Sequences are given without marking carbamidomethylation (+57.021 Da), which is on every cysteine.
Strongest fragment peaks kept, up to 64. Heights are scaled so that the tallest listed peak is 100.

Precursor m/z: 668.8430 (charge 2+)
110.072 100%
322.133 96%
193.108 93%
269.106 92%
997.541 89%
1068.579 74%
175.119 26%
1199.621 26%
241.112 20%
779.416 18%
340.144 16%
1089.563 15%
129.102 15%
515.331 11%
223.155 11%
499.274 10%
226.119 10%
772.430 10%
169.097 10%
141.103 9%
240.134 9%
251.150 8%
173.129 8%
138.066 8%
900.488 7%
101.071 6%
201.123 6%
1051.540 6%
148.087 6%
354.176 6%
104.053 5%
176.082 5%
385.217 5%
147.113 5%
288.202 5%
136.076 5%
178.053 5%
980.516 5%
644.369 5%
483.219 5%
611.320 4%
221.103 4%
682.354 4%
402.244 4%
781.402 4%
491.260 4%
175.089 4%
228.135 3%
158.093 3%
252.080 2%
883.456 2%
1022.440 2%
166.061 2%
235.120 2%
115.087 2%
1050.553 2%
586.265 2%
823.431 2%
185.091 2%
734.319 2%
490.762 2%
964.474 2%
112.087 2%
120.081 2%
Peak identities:
y1: 175.119
y2: 288.202
y3: 402.244
y4: 515.331
y5: 644.369
y6: 772.430
y7: 900.488
y8: 997.541
y8++: 499.274
y9: 1068.579
y10: 1199.621
b2: 269.106
b3: 340.144
y1-NH3: 158.093
y3-NH3: 385.217
y7-NH3: 883.456
y8-NH3: 980.516
y8-NH3++: 490.762
y9-NH3: 1051.540
b3-H2O: 322.133
a2: 241.112
internal AP-CO: 141.103
internal AP: 169.097
internal PQ: 226.119
internal LN: 228.135
internal PQQ: 354.176
internal PQQE: 483.219
immonium Q: 101.071
immonium M: 104.053
immonium H: 110.072
immonium R-NH3: 112.087
Candidates, best first:
  HMAPQQELNIR (0.99)
Elemental formula: C56H93N19O17S; Intensity explained: 72%; Cleavages seen: 10 of 10; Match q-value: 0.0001; Source protein: Small ribosomal subunit protein bS21m (mrp21, Q7SAJ1); Residues: 145-155; Taxon: Neurospora crassa; Precursor neutral mass: 1335.671 Da

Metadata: The sample under study is from Neurospora crassa. For digestion, trypsin was used. Source instrument: Q Exactive.